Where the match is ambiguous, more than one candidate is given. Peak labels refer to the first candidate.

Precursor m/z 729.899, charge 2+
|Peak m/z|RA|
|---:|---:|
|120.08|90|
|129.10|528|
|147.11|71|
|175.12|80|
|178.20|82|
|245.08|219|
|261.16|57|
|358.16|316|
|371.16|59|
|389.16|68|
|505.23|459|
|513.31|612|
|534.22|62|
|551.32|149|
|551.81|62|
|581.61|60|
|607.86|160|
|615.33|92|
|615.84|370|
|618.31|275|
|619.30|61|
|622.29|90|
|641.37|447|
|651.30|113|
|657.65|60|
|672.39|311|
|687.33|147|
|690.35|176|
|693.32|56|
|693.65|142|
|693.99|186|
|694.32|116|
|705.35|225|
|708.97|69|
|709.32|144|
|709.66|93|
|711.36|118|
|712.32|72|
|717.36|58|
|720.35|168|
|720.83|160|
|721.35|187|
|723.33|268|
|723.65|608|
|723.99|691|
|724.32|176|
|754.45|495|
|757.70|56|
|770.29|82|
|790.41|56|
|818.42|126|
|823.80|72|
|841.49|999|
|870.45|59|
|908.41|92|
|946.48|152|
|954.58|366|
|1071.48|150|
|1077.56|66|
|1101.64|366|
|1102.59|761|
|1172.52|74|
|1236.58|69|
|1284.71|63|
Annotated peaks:
* 120.08 = imm F
* 175.12 = y_1
* 245.08 = b_2
* 261.16 = internal IF
* 358.16 = b_3
* 505.23 = b_4
* 513.31 = y_4
* 551.32 = y_9++
* 607.86 = y_10++
* 618.31 = b_5
* 641.37 = y_5
* 672.39 = y_11++
* 687.33 = b_6-H2O
* 705.35 = b_6
* 754.45 = y_6
* 818.42 = b_7
* 841.49 = y_7
* 946.48 = b_8
* 954.58 = y_8
* 1101.64 = y_9
* 1284.71 = b_11
Candidate: DEIFISLQPQLR [near certain, 99%]
PTMs: none
Calculated monoisotopic mass: 1457.7878 Da
Intensity explained: 47%

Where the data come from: Sample conditions: run type: standard. How were the ions fragmented? By HCD. The peptides are synthetic standards.